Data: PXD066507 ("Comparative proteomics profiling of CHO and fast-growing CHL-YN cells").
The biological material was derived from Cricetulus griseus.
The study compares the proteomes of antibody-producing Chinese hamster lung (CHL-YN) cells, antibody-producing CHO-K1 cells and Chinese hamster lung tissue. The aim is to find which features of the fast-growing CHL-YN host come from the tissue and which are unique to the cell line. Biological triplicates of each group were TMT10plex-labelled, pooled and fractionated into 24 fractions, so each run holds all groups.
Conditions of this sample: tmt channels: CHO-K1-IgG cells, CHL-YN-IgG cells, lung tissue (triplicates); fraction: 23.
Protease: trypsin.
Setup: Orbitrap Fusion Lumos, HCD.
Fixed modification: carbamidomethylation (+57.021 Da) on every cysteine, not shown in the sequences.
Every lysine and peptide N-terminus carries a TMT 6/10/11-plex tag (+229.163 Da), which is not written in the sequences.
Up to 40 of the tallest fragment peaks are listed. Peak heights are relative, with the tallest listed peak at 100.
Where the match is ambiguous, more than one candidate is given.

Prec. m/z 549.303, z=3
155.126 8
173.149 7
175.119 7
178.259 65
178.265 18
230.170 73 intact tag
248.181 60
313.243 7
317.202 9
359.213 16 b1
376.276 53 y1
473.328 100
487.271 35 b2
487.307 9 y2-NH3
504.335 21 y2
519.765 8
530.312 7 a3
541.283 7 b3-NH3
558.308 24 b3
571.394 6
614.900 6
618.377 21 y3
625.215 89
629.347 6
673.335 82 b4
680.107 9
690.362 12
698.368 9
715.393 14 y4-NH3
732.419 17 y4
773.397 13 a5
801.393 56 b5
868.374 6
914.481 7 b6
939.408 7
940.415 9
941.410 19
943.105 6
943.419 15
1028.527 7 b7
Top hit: EQADQLNNQK
Certainty: 99%
PTMs: only the fixed ones | Protein: Melanoma inhibitory activity protein 2 (LOC100768570, A0A9J7JU02) | Protein positions: 842-851 | Organism: Cricetulus griseus | Measured neutral mass: 1644.887 Da